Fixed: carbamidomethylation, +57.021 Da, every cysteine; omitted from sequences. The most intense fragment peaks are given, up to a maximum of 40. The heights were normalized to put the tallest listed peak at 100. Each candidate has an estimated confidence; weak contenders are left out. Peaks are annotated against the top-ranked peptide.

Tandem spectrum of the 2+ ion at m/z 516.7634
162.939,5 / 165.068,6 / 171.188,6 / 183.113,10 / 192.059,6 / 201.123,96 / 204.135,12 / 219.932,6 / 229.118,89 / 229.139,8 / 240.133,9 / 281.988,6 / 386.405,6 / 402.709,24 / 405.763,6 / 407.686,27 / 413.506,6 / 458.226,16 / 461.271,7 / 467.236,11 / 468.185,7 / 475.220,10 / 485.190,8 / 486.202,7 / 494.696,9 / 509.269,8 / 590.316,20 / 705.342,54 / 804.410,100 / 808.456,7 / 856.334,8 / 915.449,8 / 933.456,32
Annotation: y7 = 804.410 | a2 = 201.123 | b2 = 229.118 | y6 = 705.342 | y8 = 933.456 | y7(2+) = 402.709 | y5 = 590.316 | y8-H2O(2+) = 458.226 | y2 = 204.135 | y8(2+) = 467.236 | y8-H2O = 915.449 | y4 = 461.271
Sequences that fit: {"VEVDEKEGK": "near certain"}
Calculated monoisotopic mass: 1031.5135 Da
Error: -1.2 ppm
Matched intensity: 74%
Backbone bonds with an ion: 6 of 8
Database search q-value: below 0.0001
From protein: Trigger factor (tig, O67358)
Residues: 128-136
Observed mass: 1031.512 Da
Order not shown by the fragments: K6-E7, G8-K9

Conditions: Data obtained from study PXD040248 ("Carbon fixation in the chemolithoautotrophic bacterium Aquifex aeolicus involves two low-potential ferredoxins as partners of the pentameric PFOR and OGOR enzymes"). Sample species: Aquifex aeolicus. The sample: strain: VF5; material: cells; medium: SME mineral medium with H2/CO2 and thiosulfate; time: late exponential phase; extract: soluble fraction. The peptides come from proteins digested with trypsin. Tandem mass spectra were obtained on Q Exactive by means of HCD fragmentation.